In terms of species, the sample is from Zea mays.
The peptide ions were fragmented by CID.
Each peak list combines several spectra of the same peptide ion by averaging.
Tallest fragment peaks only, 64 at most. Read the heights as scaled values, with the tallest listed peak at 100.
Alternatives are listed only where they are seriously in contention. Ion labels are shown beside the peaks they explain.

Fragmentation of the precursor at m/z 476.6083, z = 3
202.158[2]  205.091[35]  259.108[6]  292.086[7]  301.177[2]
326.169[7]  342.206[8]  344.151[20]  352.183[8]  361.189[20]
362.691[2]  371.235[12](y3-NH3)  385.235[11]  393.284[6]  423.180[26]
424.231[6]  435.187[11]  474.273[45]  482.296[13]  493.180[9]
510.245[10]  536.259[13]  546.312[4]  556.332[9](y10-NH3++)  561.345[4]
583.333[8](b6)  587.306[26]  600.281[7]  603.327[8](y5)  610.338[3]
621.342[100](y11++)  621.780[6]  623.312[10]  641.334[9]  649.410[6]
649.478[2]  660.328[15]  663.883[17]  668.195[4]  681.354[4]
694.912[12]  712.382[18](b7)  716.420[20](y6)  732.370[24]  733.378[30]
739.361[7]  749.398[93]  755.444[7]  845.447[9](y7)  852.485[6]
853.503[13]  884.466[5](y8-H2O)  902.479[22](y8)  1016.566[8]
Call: ADLILGEIQSQIK
Certainty: 0.90
Chemical formula: C63H110N16O21
Calculated monoisotopic mass: 1426.8031 Da
Explained intensity: 26%
Bond coverage: 5 of 12